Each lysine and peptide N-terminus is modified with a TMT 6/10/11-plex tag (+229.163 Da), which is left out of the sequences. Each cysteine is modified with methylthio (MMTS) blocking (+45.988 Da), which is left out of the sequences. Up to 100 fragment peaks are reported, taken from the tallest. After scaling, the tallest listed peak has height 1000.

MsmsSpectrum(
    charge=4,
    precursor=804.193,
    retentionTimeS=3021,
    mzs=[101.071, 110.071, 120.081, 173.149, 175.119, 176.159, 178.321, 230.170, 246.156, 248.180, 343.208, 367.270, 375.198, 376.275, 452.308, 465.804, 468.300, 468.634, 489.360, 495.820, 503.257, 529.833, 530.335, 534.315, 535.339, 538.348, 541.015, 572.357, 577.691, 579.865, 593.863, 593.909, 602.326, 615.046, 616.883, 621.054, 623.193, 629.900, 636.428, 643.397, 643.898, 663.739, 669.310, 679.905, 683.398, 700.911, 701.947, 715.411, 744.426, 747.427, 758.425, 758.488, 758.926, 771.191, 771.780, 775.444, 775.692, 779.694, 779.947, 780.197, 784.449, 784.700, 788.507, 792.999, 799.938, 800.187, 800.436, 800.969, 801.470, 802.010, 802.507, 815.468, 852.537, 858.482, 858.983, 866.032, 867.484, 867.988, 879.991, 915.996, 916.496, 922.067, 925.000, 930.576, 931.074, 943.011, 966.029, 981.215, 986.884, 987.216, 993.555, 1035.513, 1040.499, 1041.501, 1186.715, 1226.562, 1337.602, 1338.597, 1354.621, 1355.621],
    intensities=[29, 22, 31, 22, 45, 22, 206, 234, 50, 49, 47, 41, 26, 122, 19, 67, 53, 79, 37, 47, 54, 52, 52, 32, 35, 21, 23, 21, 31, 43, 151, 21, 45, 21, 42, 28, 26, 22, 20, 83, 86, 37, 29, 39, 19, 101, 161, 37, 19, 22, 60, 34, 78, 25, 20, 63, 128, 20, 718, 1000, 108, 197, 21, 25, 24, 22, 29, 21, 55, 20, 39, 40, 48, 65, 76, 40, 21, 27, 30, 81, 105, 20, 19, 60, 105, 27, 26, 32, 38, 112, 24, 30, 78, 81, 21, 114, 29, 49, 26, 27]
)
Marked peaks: [(101.071, "imm(Q)"), (230.170, "tag ion"), (367.270, "y2^2"), (376.275, "y1"), (465.804, "b4^2"), (495.820, "y4^2"), (529.833, "b5^2"), (530.335, "b5^2 iso1"), (593.863, "b6^2"), (616.883, "y6^2"), (643.397, "b7^2"), (643.898, "b7^2 iso1"), (679.905, "y8-H3PO4^2"), (700.911, "b8^2"), (744.426, "y9-H3PO4^2"), (758.425, "b9^2"), (758.926, "b9^2 iso1"), (779.694, "p-H3PO4^4"), (799.938, "p-NH3^4"), (800.187, "p-NH3^4 iso1"), (800.436, "p-NH3^4 iso2"), (800.969, "y10-H3PO4^2"), (858.482, "y11-H3PO4^2"), (858.983, "y11-H3PO4^2 iso1"), (915.996, "y12-H3PO4^2"), (916.496, "y12-H3PO4^2 iso1"), (1186.715, "b6")]
Match: TKLEQQVDDLEGS[+79.9663]LEQEKK
Assignment confidence: 0.99
Calculated mass: 3212.7353 Da
Share of listed intensity explained: 26%
Cleavages seen: 10 of 18
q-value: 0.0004
Neutral mass: 3212.743 Da
Residues whose order the peaks leave open: T1-E4, L10-S13, L14-E15, Q16-E17

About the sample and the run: The specimen is from Mus musculus. The sample: strain: C57BL/6J; material: quadriceps muscle; extract: TiO2 phosphopeptide enrichment (acetyl-lysine flow-through); sex: female; mixed groups: young, aged, aged + Corylin, pooled reference. Cleavage enzyme: trypsin. Instrument for these spectra: Orbitrap Fusion Lumos.